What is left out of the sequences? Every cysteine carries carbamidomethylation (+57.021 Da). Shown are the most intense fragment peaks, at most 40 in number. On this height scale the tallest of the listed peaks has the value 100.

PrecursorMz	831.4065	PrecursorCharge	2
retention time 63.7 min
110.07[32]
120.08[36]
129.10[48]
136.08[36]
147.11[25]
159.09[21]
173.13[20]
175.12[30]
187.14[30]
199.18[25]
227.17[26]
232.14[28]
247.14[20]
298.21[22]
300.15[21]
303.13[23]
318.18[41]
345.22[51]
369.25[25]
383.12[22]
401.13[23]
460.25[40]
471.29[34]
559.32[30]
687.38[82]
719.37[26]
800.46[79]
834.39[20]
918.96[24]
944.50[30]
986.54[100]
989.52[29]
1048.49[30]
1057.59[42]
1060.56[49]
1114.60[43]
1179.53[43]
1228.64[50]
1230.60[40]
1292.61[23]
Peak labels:
ion	m/z
y1	147.11
y8	944.50
y9	1057.59
y1-H2O	129.10
Peptide matches:
1. DDCTLLEANEILQK 0.60
2. other 0.40
Precursor neutral mass: 1660.798 Da

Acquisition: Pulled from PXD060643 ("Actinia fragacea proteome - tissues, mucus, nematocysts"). Material from Actinia fragacea was analysed. Enzyme: trypsin. Tandem mass spectra were obtained on Q Exactive HF.